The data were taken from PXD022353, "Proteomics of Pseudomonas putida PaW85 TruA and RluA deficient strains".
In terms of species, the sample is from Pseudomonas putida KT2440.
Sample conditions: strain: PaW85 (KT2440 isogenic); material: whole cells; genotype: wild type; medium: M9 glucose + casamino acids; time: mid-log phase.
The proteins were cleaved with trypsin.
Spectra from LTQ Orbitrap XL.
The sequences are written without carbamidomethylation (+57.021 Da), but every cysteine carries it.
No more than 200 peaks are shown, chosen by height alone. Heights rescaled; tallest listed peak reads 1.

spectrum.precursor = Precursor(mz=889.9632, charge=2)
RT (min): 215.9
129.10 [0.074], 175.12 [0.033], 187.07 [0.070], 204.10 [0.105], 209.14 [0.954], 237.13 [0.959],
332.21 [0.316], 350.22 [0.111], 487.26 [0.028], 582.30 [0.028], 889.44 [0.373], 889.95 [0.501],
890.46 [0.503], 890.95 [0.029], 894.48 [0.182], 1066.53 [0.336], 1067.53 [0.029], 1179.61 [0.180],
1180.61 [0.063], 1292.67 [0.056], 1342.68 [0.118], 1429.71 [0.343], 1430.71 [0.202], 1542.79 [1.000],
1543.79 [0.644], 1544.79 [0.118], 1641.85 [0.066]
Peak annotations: 175.12 (y1 +R); 487.26 (y4 +SPQ); 894.48 (y7 +FLF); 1066.53 (y9 +GD); 1179.61 (y10 +L); 1342.68 (y11 +Y); 1429.71 (y12 +S); 1542.79 (y13 +L); 1641.85 (y14 +V); 237.13 (b2 +HV); 350.22 (b3 +L); 1292.67 (b11); 332.21 (b3-H2O); 582.30 (b5-H2O); 209.14 (a2); 1067.53 (y9 13C); 1180.61 (y10 13C); 1430.71 (y12 13C); 1543.79 (y13 13C); 1544.79 (y13 13C2)
Candidate: HVLSYLGDFLFSPQR, firm
Formula: C84H123N21O22 | Error: -1.9 ppm | Explained intensity: 78% | Bond coverage: 9 of 14 | From protein: ATP-binding protein Uup (uup, Q88L06) | Order not shown by the fragments: G7-D8, F9-F11, S12-Q14